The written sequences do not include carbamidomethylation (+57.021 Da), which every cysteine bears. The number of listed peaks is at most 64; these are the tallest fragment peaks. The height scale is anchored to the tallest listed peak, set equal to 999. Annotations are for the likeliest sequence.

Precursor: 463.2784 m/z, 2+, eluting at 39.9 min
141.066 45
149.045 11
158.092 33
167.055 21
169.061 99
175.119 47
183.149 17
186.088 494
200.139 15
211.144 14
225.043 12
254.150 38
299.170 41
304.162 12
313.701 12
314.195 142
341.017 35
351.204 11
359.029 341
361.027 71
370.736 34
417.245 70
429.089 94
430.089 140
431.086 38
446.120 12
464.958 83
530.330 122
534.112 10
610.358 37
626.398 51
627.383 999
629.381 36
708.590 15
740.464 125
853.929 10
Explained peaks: y1 175.119, y2 304.162, y3 417.245, y4 530.330, y5 627.383, y5++ 314.195, y6 740.464, y6++ 370.736, b2 186.088, b3 299.170, y5-NH3 610.358, b2-NH3 169.061, a2 158.092, LP-CO internal 183.149, LP internal 211.144
Call: ANLPLLQ(+0.98)R - 0.99
Molecular formula: C41H72N12O12 | Calculated mass: 924.5393 Da | Measured neutral mass: 924.542 Da | Order not shown by the fragments: A1-N2

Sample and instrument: The sample under study is from Homo sapiens. Protease: trypsin. The method of fragmentation was HCD.